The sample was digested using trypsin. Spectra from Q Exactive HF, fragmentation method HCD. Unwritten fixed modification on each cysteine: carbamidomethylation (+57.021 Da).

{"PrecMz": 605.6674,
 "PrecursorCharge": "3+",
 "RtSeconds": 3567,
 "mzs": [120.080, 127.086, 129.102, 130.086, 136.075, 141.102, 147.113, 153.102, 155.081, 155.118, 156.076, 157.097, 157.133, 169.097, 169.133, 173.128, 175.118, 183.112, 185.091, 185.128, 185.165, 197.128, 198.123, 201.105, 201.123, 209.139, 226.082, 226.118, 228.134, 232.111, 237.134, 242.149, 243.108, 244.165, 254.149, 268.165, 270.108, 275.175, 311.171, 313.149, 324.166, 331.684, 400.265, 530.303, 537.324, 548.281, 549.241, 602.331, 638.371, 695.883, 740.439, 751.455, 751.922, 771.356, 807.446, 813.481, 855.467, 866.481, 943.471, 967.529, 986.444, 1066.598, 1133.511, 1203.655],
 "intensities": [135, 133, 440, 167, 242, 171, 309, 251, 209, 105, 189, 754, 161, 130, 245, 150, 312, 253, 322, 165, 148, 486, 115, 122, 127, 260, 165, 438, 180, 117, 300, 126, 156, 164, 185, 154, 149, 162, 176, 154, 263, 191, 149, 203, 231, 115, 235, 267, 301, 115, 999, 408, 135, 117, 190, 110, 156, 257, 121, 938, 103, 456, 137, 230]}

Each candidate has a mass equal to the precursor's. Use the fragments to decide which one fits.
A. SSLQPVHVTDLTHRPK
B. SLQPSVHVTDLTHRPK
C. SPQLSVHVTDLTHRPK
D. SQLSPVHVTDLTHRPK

Pick C, SPQLSVHVTDLTHRPK.

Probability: 99%
Labelled peaks:
| m/z | ion |
|---|---|
| 129.102 | y1-18 |
| 130.086 | y1-17 |
| 147.113 | y1 |
| 157.097 | a2 |
| 185.091 | b2 |
| 244.165 | y2 |
| 313.149 | b3 |
| 324.166 | SVH internal |
| 400.265 | y3 |
| 537.324 | y4 |
| 602.331 | y10^2 |
| 638.371 | y5 |
| 751.455 | y6 |
| 751.922 | y13^2 |
| 807.446 | y14-17^2 |
| 855.467 | y15-18^2 |
| 866.481 | y7 |
| 967.529 | y8 |
| 1066.598 | y9 |
| 1203.655 | y10 |